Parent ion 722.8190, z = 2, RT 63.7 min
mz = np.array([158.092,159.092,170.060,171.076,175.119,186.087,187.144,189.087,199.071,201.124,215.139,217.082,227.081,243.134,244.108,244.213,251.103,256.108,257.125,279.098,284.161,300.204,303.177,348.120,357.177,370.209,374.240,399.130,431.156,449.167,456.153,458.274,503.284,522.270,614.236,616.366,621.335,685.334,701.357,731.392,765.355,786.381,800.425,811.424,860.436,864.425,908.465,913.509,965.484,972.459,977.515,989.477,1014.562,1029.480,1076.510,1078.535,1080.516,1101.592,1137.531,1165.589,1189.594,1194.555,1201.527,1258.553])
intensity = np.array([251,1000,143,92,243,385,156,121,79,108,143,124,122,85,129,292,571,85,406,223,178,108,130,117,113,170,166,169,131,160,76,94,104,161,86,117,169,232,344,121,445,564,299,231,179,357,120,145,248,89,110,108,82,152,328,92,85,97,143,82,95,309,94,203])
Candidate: WGGDGWTYSM[Oxidation]IR (0.99)
Molecular formula: C65H89N17O19S
Calculated mass: 1443.6241 Da
Intensity explained: 35%
Bonds covered: 8 of 11
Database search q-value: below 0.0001
Taxon: Entamoeba histolytica
Precursor neutral mass: 1443.623 Da
Peaks accounted for: 158.09 y(1)-NH3, 159.09 immonium W, 175.12 y(1), 244.11 b(2), 458.27 y(4)-CH4SO, 522.27 y(4), 621.34 y(5)-CH4SO, 685.33 y(5), 786.38 y(6), 908.47 y(7)-CH4SO, 965.48 y(8)-CH4SO, 972.46 y(7), 1029.48 y(8), 1080.52 y(9)-CH4SO, 1137.53 y(10)-CH4SO, 1194.56 y(11)-CH4SO, 1201.53 y(10), 1258.55 y(11)
Likely also present: NAAIVSM[Oxidation]GSEISEEDLENIK [z=3] - 186.09 b(2), 257.13 b(3), 370.21 b(4), 374.24 y(3), 503.28 y(4), 616.37 y(5), 731.39 y(6), 860.44 y(7), 989.48 y(8), 1076.51 y(9), 1189.59 y(10)

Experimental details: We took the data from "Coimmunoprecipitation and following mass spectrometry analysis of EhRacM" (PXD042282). The sample originates from Entamoeba histolytica HM-1:IMSS. The sample: strain: HM-1:IMSS; material: trophozoites; genotype: HA-EhRacM overexpression; treatment: DSP crosslinking; medium: BIS medium; extract: anti-HA co-immunoprecipitation eluate. Enzymatic digestion was performed using trypsin. What were the spectra measured on? Orbitrap Fusion Lumos.